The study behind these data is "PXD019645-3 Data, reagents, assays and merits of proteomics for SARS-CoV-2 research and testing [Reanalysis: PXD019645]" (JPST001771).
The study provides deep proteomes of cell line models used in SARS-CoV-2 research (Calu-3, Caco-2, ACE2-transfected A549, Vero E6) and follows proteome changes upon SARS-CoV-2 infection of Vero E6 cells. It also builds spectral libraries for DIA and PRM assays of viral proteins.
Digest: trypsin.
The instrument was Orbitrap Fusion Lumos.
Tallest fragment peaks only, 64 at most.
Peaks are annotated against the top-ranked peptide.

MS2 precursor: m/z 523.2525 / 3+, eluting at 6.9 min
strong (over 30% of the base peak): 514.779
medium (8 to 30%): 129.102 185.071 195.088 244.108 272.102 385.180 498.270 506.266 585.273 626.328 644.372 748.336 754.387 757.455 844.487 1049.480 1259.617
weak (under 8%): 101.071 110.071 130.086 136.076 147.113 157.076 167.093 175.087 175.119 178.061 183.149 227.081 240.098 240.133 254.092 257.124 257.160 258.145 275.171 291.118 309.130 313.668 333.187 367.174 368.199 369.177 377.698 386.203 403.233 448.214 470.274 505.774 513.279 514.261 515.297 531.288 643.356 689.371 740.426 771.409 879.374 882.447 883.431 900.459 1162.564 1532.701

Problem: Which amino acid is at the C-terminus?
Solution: That is arginine (R).

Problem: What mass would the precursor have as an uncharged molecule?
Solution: By the relation M = (m/z − 1.00728) × 3, M is 1566.736 Da.

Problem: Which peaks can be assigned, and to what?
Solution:
175.12: y1 +R
333.19: y3 +AS
448.21: y4 +D
585.27: y5 +H
748.34: y6 +Y
879.37: y7 +M
1049.48: y9 +GL
1162.56: y10 +L
1259.62: y11 +P
195.09: b2 +GH
309.13: b3 +N
689.37: b7
291.12: b3-H2O
167.09: a2
110.07: immonium H
136.08: immonium Y

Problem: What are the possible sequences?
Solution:
* GHNPLGLMYHDASR: 99%

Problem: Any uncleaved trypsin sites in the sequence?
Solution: The peptide contains none.

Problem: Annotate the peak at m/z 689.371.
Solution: The peak at m/z 689.371 comes from b7, that is, the first 7 residues (GHNPLGL), charge 1+.

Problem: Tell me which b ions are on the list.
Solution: b2, b3 and b7.

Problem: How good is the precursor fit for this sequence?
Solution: Error in ppm: -0.3 (calculated m/z 523.2527).